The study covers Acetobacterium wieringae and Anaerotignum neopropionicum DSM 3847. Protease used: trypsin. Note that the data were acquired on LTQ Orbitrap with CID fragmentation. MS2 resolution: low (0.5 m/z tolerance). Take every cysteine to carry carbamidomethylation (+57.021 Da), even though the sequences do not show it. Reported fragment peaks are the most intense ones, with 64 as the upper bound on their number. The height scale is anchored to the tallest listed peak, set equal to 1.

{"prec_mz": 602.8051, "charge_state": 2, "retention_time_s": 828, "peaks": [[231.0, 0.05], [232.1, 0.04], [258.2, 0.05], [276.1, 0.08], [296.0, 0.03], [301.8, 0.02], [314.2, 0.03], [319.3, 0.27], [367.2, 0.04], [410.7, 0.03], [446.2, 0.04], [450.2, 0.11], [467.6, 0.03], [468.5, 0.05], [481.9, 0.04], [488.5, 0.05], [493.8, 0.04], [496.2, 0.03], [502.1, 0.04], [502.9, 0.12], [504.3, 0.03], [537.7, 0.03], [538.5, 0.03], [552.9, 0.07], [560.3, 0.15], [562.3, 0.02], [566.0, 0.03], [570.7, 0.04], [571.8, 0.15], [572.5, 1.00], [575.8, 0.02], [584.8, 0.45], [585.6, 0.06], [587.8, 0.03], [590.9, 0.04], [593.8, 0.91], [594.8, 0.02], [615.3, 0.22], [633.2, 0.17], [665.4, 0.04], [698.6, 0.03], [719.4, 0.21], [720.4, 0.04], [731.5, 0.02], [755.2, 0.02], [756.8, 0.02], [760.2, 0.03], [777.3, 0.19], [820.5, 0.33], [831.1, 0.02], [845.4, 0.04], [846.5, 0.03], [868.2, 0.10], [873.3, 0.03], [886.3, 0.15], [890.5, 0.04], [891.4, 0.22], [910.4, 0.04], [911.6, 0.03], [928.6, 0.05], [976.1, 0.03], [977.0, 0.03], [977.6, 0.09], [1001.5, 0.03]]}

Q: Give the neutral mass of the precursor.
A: The m/z less the proton mass (1.00728), all multiplied by 2, is 1203.596 Da.

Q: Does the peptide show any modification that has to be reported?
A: Yes. Modification entry: oxidation on M6.

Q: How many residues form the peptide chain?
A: It has 12 residues.

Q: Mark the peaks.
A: 319.3 = y3 | 572.5 = y6 | 719.4 = y7 | 820.5 = y8 | 891.4 = y9 | 502.9 = y10^2 | 314.2 = b3 | 633.2 = b6 | 886.3 = b9 | 367.2 = b4-H2O | 615.3 = b6-H2O | 868.2 = b9-H2O | 593.8 = precursor-H2O^2 | 720.4 = y7 13C

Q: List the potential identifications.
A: EALATM[Oxidation]PGVSGR 0.99

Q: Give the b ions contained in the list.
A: b3, b6 and b9.

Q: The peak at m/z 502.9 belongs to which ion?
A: Assignment for m/z 502.9: y10^2, i.e. the last 10 residues (LATMPGVSGR), charge 2+.

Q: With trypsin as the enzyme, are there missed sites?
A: The peptide contains none.

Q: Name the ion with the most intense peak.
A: m/z 572.5 corresponds to y6, i.e. the last 6 residues (PGVSGR), charge 1+.